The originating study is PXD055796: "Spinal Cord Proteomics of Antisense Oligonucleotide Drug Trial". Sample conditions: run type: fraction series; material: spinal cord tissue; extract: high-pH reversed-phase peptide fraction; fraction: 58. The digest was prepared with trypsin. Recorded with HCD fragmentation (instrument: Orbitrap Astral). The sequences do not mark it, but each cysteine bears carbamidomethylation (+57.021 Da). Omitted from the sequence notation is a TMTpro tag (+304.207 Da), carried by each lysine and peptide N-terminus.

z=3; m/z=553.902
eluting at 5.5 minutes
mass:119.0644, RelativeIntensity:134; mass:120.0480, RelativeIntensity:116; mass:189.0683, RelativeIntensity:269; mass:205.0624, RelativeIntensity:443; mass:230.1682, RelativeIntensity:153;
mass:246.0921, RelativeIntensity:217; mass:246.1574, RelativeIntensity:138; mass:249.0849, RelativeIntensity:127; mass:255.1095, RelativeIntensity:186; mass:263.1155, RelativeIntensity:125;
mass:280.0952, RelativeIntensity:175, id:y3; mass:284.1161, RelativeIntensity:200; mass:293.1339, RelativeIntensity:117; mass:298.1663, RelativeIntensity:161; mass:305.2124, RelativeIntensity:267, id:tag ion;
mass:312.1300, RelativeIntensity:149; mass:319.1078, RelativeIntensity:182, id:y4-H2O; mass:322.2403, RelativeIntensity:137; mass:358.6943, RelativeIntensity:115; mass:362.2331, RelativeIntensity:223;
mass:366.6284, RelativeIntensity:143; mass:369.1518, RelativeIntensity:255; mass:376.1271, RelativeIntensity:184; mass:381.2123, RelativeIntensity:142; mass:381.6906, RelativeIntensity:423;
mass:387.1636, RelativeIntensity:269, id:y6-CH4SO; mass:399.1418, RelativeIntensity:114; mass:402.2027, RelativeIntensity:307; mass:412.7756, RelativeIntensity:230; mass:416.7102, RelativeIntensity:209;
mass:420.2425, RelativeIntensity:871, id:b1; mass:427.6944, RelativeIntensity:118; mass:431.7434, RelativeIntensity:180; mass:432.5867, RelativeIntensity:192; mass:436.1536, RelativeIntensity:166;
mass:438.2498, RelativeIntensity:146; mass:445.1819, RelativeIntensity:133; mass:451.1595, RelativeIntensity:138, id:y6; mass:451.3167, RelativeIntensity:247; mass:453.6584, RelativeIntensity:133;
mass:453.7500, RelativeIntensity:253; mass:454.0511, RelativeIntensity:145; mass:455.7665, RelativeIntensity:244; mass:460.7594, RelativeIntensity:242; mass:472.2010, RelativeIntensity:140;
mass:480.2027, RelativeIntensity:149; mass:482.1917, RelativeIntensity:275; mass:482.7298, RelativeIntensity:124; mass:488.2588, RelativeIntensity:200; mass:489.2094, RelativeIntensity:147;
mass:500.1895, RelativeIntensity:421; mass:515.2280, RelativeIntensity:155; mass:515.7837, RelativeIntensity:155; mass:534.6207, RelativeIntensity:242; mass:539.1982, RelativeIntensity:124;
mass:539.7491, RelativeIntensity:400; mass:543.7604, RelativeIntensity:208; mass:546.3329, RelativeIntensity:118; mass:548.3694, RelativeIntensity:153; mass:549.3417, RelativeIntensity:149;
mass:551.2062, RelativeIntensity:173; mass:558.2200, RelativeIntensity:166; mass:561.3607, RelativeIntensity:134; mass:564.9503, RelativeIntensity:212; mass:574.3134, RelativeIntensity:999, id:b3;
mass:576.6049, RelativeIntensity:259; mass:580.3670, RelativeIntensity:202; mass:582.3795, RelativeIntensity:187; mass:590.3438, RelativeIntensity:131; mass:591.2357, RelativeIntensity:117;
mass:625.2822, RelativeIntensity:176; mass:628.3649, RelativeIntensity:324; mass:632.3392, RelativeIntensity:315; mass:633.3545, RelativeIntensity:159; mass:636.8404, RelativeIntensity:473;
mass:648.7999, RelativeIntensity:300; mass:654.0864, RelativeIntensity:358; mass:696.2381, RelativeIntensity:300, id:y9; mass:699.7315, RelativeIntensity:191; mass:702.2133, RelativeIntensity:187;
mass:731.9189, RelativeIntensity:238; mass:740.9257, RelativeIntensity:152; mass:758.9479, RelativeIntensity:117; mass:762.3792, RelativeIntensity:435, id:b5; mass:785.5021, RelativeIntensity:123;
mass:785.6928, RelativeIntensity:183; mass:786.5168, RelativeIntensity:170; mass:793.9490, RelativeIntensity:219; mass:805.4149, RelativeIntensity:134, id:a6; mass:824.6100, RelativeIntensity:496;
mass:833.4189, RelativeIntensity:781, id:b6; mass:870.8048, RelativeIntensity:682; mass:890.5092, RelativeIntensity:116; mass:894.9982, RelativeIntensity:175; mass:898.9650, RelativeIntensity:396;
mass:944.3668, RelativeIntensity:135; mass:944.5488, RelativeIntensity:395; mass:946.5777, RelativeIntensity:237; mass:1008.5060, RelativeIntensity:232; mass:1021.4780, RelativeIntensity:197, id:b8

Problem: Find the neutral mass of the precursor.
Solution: A neutral mass of 1658.684 Da follows from (m/z − 1.00728) × 3.

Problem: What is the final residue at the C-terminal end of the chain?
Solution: G, glycine.

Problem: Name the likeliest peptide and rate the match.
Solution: DPGMGAMGGMGGGM[+15.9949]GG [fairly confident, 95%]

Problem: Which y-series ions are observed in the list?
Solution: y3, y6 and y9.

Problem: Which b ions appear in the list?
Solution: b1, b3, b5, b6 and b8.